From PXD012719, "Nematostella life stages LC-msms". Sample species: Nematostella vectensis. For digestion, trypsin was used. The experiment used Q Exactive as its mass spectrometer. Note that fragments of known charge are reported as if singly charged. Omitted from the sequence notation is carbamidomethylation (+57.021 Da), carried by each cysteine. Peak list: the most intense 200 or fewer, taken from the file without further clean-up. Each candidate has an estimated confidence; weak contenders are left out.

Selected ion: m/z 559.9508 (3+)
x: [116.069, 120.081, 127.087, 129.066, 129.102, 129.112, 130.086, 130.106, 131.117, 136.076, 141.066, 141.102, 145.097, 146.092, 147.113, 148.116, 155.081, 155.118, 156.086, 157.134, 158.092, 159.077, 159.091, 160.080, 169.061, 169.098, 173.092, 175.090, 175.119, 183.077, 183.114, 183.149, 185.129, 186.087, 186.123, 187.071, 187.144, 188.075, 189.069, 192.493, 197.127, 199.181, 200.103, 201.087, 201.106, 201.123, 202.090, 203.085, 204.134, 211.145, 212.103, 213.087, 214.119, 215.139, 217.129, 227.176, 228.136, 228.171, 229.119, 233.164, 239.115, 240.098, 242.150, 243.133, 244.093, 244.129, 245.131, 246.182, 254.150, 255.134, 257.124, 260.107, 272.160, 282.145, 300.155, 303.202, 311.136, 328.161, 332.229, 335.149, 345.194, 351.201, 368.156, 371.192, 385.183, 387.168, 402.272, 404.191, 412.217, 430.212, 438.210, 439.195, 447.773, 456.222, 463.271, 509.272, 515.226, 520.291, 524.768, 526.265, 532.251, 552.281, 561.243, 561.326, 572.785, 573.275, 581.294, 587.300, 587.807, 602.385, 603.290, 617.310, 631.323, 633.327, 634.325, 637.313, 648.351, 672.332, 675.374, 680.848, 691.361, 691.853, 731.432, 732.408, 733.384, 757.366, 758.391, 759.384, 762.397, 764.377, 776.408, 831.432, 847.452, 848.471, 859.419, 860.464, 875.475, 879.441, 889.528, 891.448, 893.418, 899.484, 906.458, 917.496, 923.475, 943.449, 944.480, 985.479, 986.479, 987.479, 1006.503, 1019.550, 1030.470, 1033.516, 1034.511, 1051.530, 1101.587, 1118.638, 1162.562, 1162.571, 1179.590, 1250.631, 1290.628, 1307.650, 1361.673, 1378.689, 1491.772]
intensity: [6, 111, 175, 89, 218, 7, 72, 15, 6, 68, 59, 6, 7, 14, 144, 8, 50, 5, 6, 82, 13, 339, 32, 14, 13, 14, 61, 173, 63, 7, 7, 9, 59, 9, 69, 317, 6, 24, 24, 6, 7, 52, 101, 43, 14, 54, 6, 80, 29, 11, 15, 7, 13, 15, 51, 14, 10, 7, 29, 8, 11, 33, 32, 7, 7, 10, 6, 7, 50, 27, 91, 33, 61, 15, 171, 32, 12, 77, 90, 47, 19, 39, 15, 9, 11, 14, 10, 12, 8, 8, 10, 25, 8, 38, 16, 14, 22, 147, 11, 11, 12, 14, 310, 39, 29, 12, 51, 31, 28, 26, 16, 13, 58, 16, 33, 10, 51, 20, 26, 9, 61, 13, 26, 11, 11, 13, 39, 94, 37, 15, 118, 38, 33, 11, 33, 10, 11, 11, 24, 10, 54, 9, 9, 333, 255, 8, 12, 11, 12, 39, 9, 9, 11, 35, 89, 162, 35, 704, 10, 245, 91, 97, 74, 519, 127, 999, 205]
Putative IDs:
1. DAIAGAQQFQQGMGKK (prob. 0.99)
Molecular formula: C71H116N22O23S
Precursor mass error: +0.1 ppm
Share of listed intensity explained: 58%
Ions assigned: y1 = 147.113; y3 = 332.229; y4 = 463.271; y5 = 520.291; y6 = 648.351; y7 = 776.408; y8 = 923.475; y9 = 1051.530; y9²⁺ = 526.265; y10 = 1179.590; y11 = 1250.631; y12 = 1307.650; y13 = 1378.689; y14 = 1491.772; b2 = 187.071; b3 = 300.155; b4 = 371.192; y1-H2O = 129.102; y1-NH3 = 130.086; y6-NH3 = 631.323; y7-NH3 = 759.384; y8-NH3 = 906.458; y9-NH3 = 1034.511; y10-NH3 = 1162.571; y11-NH3²⁺ = 617.310; y12-NH3 = 1290.628; y13-NH3 = 1361.673; b2-H2O = 169.061; b3-H2O = 282.145; b15-H2O²⁺ = 757.366; a2 = 159.077; a3 = 272.160; internal AG = 129.066; internal AI-CO = 157.134; internal QG-CO = 158.092; internal AI = 185.129; internal QG = 186.087; internal GK = 186.123; internal GM = 189.069; internal AQ = 200.103; internal IAG = 242.150; internal QQ = 257.124; internal AQQ = 328.161; internal GAQQ = 385.183; internal QQF = 404.191; internal QQFQ = 532.251; imm F = 120.081; y1-H2O+i = 130.106; y1+i = 148.116; a2+i = 160.080; b2+i = 188.075; internal AQ+i = 201.106